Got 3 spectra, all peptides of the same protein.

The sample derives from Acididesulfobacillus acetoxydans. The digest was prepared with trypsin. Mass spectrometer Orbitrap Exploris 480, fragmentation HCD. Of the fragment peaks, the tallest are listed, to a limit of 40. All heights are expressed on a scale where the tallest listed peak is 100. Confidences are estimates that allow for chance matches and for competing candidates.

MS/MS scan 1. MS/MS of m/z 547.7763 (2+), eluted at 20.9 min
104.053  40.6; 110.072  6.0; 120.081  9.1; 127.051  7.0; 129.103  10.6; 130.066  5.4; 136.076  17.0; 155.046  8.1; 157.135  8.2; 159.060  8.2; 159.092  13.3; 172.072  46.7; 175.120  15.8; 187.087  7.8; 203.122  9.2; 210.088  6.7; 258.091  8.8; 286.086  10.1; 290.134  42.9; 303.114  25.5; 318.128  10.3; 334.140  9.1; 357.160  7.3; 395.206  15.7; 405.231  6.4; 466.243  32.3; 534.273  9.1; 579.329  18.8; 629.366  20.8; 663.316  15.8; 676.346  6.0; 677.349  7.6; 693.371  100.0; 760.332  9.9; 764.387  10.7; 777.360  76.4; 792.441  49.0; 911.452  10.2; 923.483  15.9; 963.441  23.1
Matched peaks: y6 = 693.371, y7 = 792.441, b2 = 172.072, Imm-M = 104.053, y4 = 466.243, b3 = 303.114, y5 = 579.329, Imm-Y = 136.076, y8 = 923.483, y1 = 175.120, y3 = 395.206, b3-NH3 = 286.086, b2-NH3 = 155.046, y6-NH3 = 676.346
Best hit: GNMVNLAGYR (0.99)
Likely co-fragmented peptide: MWNEEMVR (2+), giving b2 = 318.128, y3 = 405.231, y4 = 534.273, y5 = 663.316, y6 = 777.360, y7 = 963.441

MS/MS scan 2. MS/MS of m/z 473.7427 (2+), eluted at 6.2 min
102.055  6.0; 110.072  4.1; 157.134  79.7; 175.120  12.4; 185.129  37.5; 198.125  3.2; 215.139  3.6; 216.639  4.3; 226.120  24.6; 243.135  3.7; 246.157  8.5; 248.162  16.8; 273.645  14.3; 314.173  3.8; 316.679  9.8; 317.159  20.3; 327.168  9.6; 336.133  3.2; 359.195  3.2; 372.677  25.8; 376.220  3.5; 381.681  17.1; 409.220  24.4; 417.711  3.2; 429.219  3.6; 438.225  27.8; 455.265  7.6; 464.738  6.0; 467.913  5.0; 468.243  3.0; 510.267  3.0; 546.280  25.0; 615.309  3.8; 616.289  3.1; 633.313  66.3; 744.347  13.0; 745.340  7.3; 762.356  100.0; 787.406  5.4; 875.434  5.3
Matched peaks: y6 = 762.356, a2 = 157.134, y5 = 633.313, b2 = 185.129, y7^2 = 438.225, y6-H2O^2 = 372.677, y4 = 546.280, y3 = 409.220, y5^2 = 317.159, y6^2 = 381.681, y4^2 = 273.645, y6-H2O = 744.347, y1 = 175.120, y2 = 246.157, precursor-H2O^2 = 464.738, Imm-E = 102.055, y7 = 875.434, Imm-H = 110.072, y5-H2O = 615.309, b3 = 314.173, LE internal = 243.135, y7-H2O^2 = 429.219, LE-CO internal = 215.139, y5-NH3 = 616.289
Best hit: ALESHYAR (0.99)

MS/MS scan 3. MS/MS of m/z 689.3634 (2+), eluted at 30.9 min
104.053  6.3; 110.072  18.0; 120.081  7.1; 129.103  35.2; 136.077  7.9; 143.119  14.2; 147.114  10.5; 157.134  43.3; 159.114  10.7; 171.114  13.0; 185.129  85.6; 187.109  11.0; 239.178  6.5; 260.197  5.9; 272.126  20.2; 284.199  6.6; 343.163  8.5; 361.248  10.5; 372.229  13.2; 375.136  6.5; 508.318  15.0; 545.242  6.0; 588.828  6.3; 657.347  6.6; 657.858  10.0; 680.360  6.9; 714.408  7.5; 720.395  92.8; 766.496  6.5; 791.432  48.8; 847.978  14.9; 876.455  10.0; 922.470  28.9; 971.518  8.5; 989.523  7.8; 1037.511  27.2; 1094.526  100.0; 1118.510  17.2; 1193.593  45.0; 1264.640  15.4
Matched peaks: y10 = 1094.526, y6 = 720.395, b2 = 185.129, y7 = 791.432, y11 = 1193.593, a2 = 157.134, y1-H2O = 129.103, y8 = 922.470, y9 = 1037.511, VGD internal = 272.126, b11 = 1118.510, y12 = 1264.640, y4 = 508.318, AV-CO internal = 143.119, AV internal = 171.114, y1 = 147.114, y3 = 361.248, AVGD internal = 343.163, Imm-F = 120.081, precursor-H2O^2 = 680.360, b3 = 284.199, GDMA internal = 375.136, Imm-M = 104.053, y2 = 260.197
Best hit: IAVGDMAPDFTLK (0.99)

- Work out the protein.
  Alkyl hydroperoxide reductase subunit C-like protein (DEACI_2632, A0A8S0X5W7).

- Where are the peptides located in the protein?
  IAVGDMAPDFTLK (5-17), GNMVNLAGYR (21-30), ALESHYAR (53-60).

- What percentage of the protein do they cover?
  31 of its 154 residues (20%).